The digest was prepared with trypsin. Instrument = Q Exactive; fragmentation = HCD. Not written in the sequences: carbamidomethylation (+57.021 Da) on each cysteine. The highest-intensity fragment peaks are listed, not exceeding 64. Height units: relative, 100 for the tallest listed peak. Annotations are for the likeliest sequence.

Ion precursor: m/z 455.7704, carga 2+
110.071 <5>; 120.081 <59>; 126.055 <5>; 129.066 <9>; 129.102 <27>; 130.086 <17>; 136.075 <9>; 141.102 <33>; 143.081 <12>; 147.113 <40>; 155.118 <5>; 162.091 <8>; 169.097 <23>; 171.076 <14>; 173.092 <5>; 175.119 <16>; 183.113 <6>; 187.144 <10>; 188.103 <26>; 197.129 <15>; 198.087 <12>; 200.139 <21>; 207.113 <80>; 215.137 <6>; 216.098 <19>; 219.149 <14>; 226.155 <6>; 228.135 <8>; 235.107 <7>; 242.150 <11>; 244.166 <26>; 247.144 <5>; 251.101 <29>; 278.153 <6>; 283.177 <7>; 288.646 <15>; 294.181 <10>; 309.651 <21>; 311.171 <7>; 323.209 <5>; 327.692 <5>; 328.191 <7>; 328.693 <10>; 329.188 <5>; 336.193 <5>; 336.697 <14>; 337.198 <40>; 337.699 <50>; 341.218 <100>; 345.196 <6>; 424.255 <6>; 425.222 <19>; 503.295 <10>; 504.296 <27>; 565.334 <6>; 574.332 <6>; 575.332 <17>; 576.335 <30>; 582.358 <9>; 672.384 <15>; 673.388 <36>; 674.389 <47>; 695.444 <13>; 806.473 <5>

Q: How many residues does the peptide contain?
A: It has 8 residues.

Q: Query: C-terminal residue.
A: Lysine [K].

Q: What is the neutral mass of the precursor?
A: The expression (m/z − 1.00728) × 2 evaluates to 909.526 Da.

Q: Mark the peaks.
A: [(129.10, "y1-H2O"), (130.09, "y1-NH3"), (147.11, "y1"), (188.10, "a2"), (198.09, "b2-H2O"), (216.10, "b2"), (226.16, "y2-H2O"), (244.17, "y2"), (311.17, "b3-H2O"), (323.21, "y3-H2O"), (341.22, "y3"), (565.33, "y5-NH3"), (582.36, "y5"), (695.44, "y6")]

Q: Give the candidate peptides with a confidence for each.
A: NTIQLPPK, 99%